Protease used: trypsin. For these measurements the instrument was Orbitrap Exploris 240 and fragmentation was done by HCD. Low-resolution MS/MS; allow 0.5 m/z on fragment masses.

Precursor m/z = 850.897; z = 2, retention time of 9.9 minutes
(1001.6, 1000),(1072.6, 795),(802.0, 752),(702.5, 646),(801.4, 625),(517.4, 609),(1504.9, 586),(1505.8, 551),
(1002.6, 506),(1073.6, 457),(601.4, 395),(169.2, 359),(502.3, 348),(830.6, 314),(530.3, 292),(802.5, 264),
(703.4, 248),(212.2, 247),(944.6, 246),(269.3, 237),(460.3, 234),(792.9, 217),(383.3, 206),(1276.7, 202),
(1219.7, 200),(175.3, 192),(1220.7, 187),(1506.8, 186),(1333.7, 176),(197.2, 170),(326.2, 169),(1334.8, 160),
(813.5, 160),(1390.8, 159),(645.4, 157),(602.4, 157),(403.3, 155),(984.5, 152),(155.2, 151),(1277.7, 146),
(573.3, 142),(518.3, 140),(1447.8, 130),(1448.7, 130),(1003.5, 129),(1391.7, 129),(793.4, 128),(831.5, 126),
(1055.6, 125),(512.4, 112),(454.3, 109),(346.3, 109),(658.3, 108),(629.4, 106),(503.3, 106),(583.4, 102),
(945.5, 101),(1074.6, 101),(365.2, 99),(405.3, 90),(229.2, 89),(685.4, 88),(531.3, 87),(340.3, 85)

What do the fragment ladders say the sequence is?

The precursor appears at m/z 850.897 with charge 2+; its neutral mass is 1699.779 Da.

y series from the C-terminal end, starting value H2O + H+ (19.018):
y1 175.3: +156.3 = R
y3 346.3: +171.0 = maybe G + N; order not shown
y4 403.3: +57.0 = G
y5 460.3: +57.0 = G
y6 517.4: +57.1 = G
y7 645.4: +128.0 = K/Q
y8 702.5: +57.1 = G
y9 830.6: +128.1 = K/Q
y10 944.6: +114.0 = N
y11 1001.6: +57.0 = G
y12 1072.6: +71.0 = A
y13 1219.7: +147.1 = F
y14 1276.7: +57.0 = G
y15 1333.7: +57.0 = G
y16 1390.8: +57.1 = G
y17 1447.8: +57.0 = G
y18 1504.9: +57.1 = G
Intact peptide (MH+) less the final y ion: 195.9 = maybe P + V; order not shown

b ladder as read from the N-terminus, with a proton (1.007) as the base:
b2 197.2: +196.2 = maybe P + V; order not shown
b(n) 629.4: +432.2 = an unread stretch

These steps get as far as [196.2]GGGGGFAGN(K/Q)G(K/Q)GGG[171.0]R, leaving the gaps open.

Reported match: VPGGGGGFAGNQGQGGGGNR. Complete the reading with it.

- VP: calculated 196.121, observed 196.2
- GN: calculated 171.064, observed 171.0
Whole peptide: calculated 1699.777 Da, measured 1699.779.

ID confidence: 99%
Annotated peaks:
ion	m/z
a2	169.2
y1	175.3
b2	197.2
a5	340.3
y3	346.3
y4	403.3
a7	454.3
y5	460.3
y6	517.4
y6 isotope	518.3
a8	601.4
b8	629.4
y7	645.4
y8-NH3	685.4
y8	702.5
y8 isotope	703.4
y19++	801.4
y9-NH3	813.5
y9	830.6
y9 isotope	831.5
y10	944.6
y10 isotope	945.5
y11-NH3	984.5
y11	1001.6
y11 isotope	1002.6
y12-NH3	1055.6
y12	1072.6
y12 isotope	1073.6
y13	1219.7
y13 isotope	1220.7
y14	1276.7
y14 isotope	1277.7
y15	1333.7
y15 isotope	1334.8
y16	1390.8
y16 isotope	1391.7
y17	1447.8
y17 isotope	1448.7
y18	1504.9
y18 isotope	1505.8